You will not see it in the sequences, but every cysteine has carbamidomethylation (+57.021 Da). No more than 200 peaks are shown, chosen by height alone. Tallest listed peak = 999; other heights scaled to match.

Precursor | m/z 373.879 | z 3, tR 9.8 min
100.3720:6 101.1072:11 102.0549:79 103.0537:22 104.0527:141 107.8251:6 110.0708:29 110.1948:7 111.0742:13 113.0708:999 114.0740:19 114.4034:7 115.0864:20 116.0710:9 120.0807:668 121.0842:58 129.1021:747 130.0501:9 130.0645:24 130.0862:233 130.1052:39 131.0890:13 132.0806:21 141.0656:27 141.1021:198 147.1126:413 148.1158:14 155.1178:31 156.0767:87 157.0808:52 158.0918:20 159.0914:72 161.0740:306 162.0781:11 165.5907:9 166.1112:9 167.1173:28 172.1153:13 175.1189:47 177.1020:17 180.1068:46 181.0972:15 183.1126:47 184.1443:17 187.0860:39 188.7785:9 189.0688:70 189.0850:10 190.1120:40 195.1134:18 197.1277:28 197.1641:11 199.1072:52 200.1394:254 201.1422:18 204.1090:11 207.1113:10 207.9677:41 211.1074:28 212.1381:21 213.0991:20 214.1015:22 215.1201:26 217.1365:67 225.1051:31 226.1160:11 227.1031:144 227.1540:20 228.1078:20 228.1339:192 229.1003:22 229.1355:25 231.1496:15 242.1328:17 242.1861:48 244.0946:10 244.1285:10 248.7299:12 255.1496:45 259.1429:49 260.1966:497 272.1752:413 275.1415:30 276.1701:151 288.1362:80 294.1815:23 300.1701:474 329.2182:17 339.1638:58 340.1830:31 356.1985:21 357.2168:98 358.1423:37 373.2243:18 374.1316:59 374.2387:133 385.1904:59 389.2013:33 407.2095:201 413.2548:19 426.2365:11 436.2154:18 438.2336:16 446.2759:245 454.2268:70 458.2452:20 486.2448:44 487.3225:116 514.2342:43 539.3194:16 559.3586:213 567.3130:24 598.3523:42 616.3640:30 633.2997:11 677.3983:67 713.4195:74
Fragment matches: 147.11 -> y_1, 260.20 -> y_2, 487.32 -> y_4, 616.36 -> y_5, 713.42 -> y_6, 357.22 -> y_6(2+), 276.17 -> b_2, 407.21 -> b_3, 204.11 -> b_3(2+), 633.30 -> b_5, 129.10 -> y_1-H2O, 130.09 -> y_1-NH3, 242.19 -> y_2-H2O, 598.35 -> y_5-H2O, 300.17 -> y_5-NH3(2+), 259.14 -> b_2-NH3, 389.20 -> b_3-H2O, 358.14 -> internal MPE, 454.23 -> internal PEIN, 567.31 -> internal PEINI, 101.11 -> imm. K, 102.05 -> imm. E, 104.05 -> imm. M, 120.08 -> imm. F, 121.08 -> imm. F isotope, 131.09 -> y_1-NH3 isotope, 148.12 -> y_1 isotope
Proposed peptide: FKMPEINIK
Assignment confidence: 99%
Also possible: none
Modified residues: none; Molecular formula: C52H86N12O13S; Matched intensity: 45%; Backbone bonds with an ion: 6 of 8; Observed mass: 1118.615 Da; Stretches of unproven order: F1-K2, I6-N7

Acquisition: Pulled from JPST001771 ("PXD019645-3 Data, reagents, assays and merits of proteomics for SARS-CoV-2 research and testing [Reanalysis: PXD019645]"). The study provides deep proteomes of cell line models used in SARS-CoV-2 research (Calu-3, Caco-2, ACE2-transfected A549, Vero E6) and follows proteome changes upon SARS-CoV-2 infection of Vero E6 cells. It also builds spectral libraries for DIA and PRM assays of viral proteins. Recorded for this sample: material: cells. Cleavage enzyme: trypsin. The instrument was Orbitrap Fusion Lumos.